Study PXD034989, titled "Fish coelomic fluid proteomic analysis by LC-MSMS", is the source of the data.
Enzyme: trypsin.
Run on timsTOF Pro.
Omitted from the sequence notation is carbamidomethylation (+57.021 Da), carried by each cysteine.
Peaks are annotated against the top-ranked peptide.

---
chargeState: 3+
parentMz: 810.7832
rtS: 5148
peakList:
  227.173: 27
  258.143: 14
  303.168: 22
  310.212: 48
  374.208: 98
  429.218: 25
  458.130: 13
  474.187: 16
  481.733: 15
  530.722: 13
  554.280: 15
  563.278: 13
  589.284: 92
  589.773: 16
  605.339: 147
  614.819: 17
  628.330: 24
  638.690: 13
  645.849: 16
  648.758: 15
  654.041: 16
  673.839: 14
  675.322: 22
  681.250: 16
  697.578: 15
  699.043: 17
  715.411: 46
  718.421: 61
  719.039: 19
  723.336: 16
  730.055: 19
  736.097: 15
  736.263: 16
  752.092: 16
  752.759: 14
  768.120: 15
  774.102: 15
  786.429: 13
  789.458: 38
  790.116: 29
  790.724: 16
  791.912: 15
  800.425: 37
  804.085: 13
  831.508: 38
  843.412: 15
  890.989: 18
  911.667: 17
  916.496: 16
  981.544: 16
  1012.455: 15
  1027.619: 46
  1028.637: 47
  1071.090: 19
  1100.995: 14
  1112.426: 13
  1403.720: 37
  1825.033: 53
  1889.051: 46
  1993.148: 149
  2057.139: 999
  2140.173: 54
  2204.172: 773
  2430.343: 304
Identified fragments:
2057.139  y19
2204.172  y20
2430.343  parent
1993.148  y19-64
605.339  y5
374.208  b3
718.421  y6
2140.173  y20-64
310.212  b3-64
1027.619  y9
1889.051  y17
831.508  y7
800.425  b15^2+
1403.720  b13
227.173  b2
429.218  int LM(ox)PA
303.168  y5^2+
791.912  b15-17^2+
Ranked matches:
#1 LLM(ox)PALM(ox)VTTGKDPVLLPVFSR: fairly confident, 90%
Calculated mass: 2429.3426 Da
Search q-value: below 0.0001
Precursor neutral mass: 2429.328 Da
Stretches of unproven order: P4-A5, L6-D13, P14-V15, P18-R22